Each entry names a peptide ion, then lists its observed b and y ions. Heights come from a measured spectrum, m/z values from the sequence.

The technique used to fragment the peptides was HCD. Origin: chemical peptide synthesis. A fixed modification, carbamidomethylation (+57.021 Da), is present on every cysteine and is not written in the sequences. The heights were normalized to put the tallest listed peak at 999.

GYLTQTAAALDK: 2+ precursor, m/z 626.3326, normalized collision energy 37
147.113 236 y1
221.092 999 b2
262.140 549 y2
334.176 208 b3
375.224 440 y3
409.224 26 y8^2
435.224 97 b4
446.261 539 y4
517.298 467 y5
588.335 448 y6
689.383 759 y7
817.441 287 y8
918.489 621 y9
1031.573 142 y10

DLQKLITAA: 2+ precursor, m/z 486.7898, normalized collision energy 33
161.092 999 y2
229.118 421 b2
262.140 208 y3
299.682 10 b5^2
356.224 8 b6^2
357.177 175 b3
372.734 11 y7^2
375.224 36 y4
406.747 45 b7^2
442.266 10 b8^2
485.272 95 b4
488.308 10 y5
598.356 283 b5
616.403 97 y6
711.440 141 b6
744.461 84 y7
812.488 89 b7
883.525 18 b8

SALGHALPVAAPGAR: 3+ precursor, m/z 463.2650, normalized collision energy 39
159.076 47 b2
175.119 229 y1
200.619 353 y4^2
233.624 12 b5^2
236.137 7 y5^2
246.156 28 y2
269.143 12 b6^2
272.160 7 b3
303.178 285 y3
325.685 25 b7^2
329.182 4 b4
369.716 6 y8^2
374.211 132 b8^2
400.230 999 y4
423.745 7 b9^2
466.241 145 b5
471.267 259 y5
537.278 508 b6
542.305 720 y6
543.309 165 b12^2
641.373 112 y7
650.362 580 b7
738.426 138 y8
747.415 29 b8
846.483 87 b9
851.510 17 y9
917.520 21 b10
922.547 16 y10

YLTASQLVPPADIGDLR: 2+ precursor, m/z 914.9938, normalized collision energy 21
277.155 14 b2
288.203 26 y2
449.239 12 b4
460.251 11 y4
536.271 10 b5
573.336 12 y5
664.330 28 b6
688.362 11 y6
759.400 32 y7
777.414 94 b7
856.452 19 y8
876.483 253 b8
953.505 999 y9
973.535 8 b9
1052.573 115 y10
1165.658 46 y11
1293.716 13 y12
1380.748 24 y13
1451.785 12 y14

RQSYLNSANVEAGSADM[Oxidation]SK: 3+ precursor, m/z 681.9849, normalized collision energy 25
234.145 25 y2
285.167 15 b2
324.677 20 b5^2
327.642 21 y6^2
356.153 26 y7^2
381.180 69 y3
381.698 52 b6^2
425.214 230 b7^2
456.192 30 y9^2
460.733 122 b8^2
496.207 122 y4
505.727 32 y10^2
517.754 360 b9^2
535.262 123 b4
562.748 27 y11^2
567.289 999 b10^2
631.810 271 b11^2
648.346 226 b5
654.276 209 y6
667.328 78 b12^2
695.839 25 b13^2
711.298 909 y7
762.389 215 b6
782.335 876 y8
849.421 228 b7
911.378 976 y9
920.458 387 b8
1010.446 202 y10
1034.501 683 b9
1124.489 246 y11
1133.570 149 b10
1262.612 57 b11

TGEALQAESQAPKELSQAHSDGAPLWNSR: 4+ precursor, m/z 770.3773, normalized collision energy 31
159.076 566 b2
175.119 33 y1
262.151 29 y2
288.119 662 b3
359.156 549 b4
376.194 85 y3
472.240 154 b5
562.273 51 y4
620.297 272 y11^2
655.815 86 y12^2
665.001 115 y18^3
675.357 32 y5
688.680 31 y19^3
731.366 41 y20^3
760.377 318 y21^3
763.361 52 y14^2
772.410 626 y6
803.391 300 y22^3
819.903 125 y15^2
827.070 705 y23^3
843.447 39 y7
869.756 524 y24^3
884.424 141 y16^2
884.939 89 b17^2
900.469 440 y8
901.772 91 b26^3
907.451 415 y25^3
931.130 274 y26^3
948.472 51 y17^2
968.797 33 b28^3
974.144 37 y27^3
996.998 999 y18^2
1015.496 298 y9
1032.503 399 b20^2
1032.516 399 y19^2
1102.528 540 y10
1140.062 258 y21^2
1183.559 126 b12
1204.583 175 y22^2
1239.587 188 y11
1240.102 183 y23^2
1310.624 90 y12
1311.654 43 b13
1525.714 41 y14

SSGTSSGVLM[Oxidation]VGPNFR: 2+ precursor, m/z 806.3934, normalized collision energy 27
175.071 58 b2
175.119 77 y1
232.093 36 b3
322.187 70 y2
333.140 127 b4
420.173 38 b5
436.230 12 y3
475.250 24 y8^2
507.205 27 b6
524.784 4 y9^2
533.283 356 y4
553.295 8 y10^2
564.226 41 b7
590.305 999 y5
596.811 27 y11^2
640.327 50 y12^2
663.294 125 b8
689.373 430 y6
690.851 26 y13^2
719.361 44 y14^2
762.877 12 y15^2
776.378 71 b9
836.408 415 y7
923.414 63 b10
949.492 664 y8
1022.482 71 b11
1048.561 111 y9
1079.504 30 b12
1105.582 324 y10
1192.614 244 y11
1279.646 182 y12
1290.599 7 b14
1380.694 14 y13
1437.715 25 y14

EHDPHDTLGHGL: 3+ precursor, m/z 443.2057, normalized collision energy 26
132.102 293 y1
189.123 141 y2
267.109 174 b2
326.182 98 y3
366.141 82 b6^2
382.136 615 b3
425.214 367 y8^2
473.741 999 y9^2
597.336 105 y6
712.362 223 y7

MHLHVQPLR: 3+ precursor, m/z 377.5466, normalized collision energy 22
175.119 202 y1
193.132 32 y3^2
257.161 25 y4^2
260.128 45 b4^2
269.107 294 b2
306.695 76 y5^2
309.663 43 b5^2
373.692 375 b6^2
375.224 210 y6^2
382.191 76 b3
385.256 999 y3
431.767 736 y7^2
500.296 971 y8^2
513.314 263 y4
519.250 281 b4
612.383 218 y5
618.318 149 b5
749.442 189 y6

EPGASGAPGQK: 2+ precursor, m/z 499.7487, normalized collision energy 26
147.113 62 y1
227.103 15 b2
275.171 16 y2
284.124 8 b3
322.672 87 y7^2
332.193 45 y3
355.161 13 b4
358.190 22 y8^2
386.701 48 y9^2
429.246 729 y4
435.227 172 y10^2
442.193 7 b5
499.215 2 b6
500.283 99 y5
557.304 817 y6
570.252 16 b7
644.336 999 y7
715.373 42 y8
724.326 3 b9
772.395 246 y9
852.385 4 b10
869.448 3 y10